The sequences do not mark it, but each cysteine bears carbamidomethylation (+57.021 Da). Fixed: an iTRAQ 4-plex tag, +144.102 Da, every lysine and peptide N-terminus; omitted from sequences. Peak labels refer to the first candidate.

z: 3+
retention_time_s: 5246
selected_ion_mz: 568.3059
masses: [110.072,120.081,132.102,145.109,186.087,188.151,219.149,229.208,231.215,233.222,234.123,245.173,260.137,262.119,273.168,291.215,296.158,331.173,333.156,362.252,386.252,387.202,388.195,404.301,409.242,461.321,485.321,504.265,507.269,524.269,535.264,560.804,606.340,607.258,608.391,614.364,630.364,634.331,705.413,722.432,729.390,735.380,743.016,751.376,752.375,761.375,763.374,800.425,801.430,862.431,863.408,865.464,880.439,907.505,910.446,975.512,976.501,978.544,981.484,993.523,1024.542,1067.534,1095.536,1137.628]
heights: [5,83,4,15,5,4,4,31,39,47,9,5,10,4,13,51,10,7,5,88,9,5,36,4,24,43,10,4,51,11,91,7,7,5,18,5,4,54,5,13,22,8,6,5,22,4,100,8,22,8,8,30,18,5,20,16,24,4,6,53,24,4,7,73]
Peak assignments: {"y1": 291.22, "y2": 362.25, "y3": 461.32, "y4": 608.39, "y5": 722.43, "b1": 260.14, "b2": 331.17, "b3": 388.20, "b4": 535.26, "b5": 634.33, "b6": 763.37, "b7": 910.45, "b8": 981.48, "a4": 507.27, "a5": 606.34, "a6": 735.38, "internal AN": 186.09, "internal NF-CO": 234.12, "internal NF": 262.12, "internal FAN": 333.16, "Imm-F": 120.08, "cleaved tag": 145.11}
Match: DAGFVEFANFVAK (0.99)
Mods: only the fixed ones; Elemental formula: C75[13C]6H119N17[15N]2O21; Share of listed intensity explained: 54%; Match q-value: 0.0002; From protein: Elongation factor Ts (tsf, Q5F5F4); Residues: 86-98; Protein's organism: Neisseria gonorrhoeae; Precursor neutral mass: 1701.896 Da

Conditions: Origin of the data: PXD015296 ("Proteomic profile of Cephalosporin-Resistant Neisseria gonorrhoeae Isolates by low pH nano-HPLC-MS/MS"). This one is from Neisseria gonorrhoeae. The sample: material: cells; medium: GC agar; time: 20 h growth; extract: whole-cell lysate, tryptic peptides; itraq channels: reference strain ATCC 49226 (114) and three cephalosporin-resistant clinical isolates (115, 116, 117). The proteins were cleaved with trypsin. Recorded on Q Exactive.